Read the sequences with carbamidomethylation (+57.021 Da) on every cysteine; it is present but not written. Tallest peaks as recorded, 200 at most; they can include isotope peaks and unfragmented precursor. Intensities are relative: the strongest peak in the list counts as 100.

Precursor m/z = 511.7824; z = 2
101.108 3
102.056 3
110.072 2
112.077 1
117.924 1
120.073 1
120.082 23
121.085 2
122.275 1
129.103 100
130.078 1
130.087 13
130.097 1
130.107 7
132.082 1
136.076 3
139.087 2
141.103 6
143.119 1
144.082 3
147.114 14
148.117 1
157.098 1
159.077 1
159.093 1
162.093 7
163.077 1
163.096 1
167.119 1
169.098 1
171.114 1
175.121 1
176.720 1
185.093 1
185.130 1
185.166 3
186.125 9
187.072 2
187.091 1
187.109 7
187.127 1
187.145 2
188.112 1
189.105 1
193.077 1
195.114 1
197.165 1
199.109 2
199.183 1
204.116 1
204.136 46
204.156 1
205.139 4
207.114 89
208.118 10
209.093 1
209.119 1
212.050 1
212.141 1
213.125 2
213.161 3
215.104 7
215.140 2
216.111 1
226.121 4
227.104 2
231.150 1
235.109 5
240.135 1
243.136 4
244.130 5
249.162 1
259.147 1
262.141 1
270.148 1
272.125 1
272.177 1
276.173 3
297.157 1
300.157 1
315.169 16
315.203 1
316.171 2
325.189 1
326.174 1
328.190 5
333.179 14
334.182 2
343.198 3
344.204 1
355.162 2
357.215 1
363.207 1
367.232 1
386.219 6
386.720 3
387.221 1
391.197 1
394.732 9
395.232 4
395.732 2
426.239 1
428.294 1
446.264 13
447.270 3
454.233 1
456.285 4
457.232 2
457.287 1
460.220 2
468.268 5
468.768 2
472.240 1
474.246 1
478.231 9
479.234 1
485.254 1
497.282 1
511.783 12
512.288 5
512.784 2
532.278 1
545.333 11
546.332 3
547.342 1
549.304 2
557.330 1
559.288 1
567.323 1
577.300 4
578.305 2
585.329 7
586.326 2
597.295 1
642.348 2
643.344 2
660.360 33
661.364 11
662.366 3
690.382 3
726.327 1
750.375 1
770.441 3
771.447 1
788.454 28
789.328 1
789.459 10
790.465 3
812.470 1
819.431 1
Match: SFKDVLEGK
Estimated confidence: 99%
Mods: none
Monoisotopic mass: 1021.5444 Da
Mass error: +5.7 ppm
Share of listed intensity explained: 84%
From protein: ATP synthase subunit beta (ATP2, A0A1D8PKZ9)
Location: 466-474
Protein's organism: Candida albicans
Assignments: 129.10: y_1-H2O | 207.11: a_2 | 204.14: y_2 | 660.36: y_6 | 788.45: y_7 | 120.08: imm. F | 315.17: y_3-H2O | 333.18: y_3 | 147.11: y_1 | 446.26: y_4 | 130.09: y_1-NH3 | 511.78: p(2+) | 661.36: y_6 iso1 | 545.33: y_5 | 208.12: a_2 iso1 | 789.46: y_7 iso1 | 478.23: b_4 | 186.13: y_2-H2O | 394.73: y_7(2+) | 187.11: y_2-NH3 | 215.10: int DV | 386.22: y_7-NH3(2+) | 512.29: p(2+) iso1 | 244.13: int KD | 235.11: b_2 | 468.27: y_8(2+) | 328.19: int DVL | 205.14: y_2 iso1 | 456.29: int KDVL | 577.30: b_5 | 395.23: y_7(2+) iso1 | 243.14: int LE | 276.17: int FK | 447.27: y_4 iso1 | 790.47: y_7 iso2 | 343.20: int KDV | 690.38: b_6 | 386.72: y_7-NH3(2+) iso1 | 546.33: y_5 iso1 | 662.37: y_6 iso2 | 213.16: int VL | 102.06: imm. E | 101.11: imm. K | 770.44: y_7-H2O | 185.17: int VL-CO | 642.35: y_6-H2O | 549.30: a_5 | 457.23: int DVLE | 334.18: y_3 iso1 | 468.77: y_8(2+) iso1 | 512.78: p(2+) iso2 | 578.31: b_5 iso1 | 460.22: b_4-H2O | 215.14: int LE-CO | 121.09: imm. F iso1 | 395.73: y_7(2+) iso2 | 316.17: y_3-H2O iso1 | 187.07: int EG | 771.45: y_7-H2O iso1 | 479.23: b_4 iso1 | 819.43: b_7 | 300.16: int LEG | 209.12: a_2 iso2 | 363.21: b_3 | 559.29: b_5-H2O | 391.20: int FKD | 457.29: int KDVL iso1 | 188.11: y_2-NH3 iso1 | 387.22: y_7-NH3(2+) iso2 | 148.12: y_1 iso1 | 344.20: int KDV iso1 | 159.08: int EG-CO

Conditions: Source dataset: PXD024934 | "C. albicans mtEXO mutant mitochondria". The biological source of the sample is Candida albicans. Sample details: material: isolated mitochondria; extract: FASP trypsin digest. Protein cleavage by trypsin. Spectra were acquired by HCD fragmentation; the instrument was LTQ Orbitrap Elite.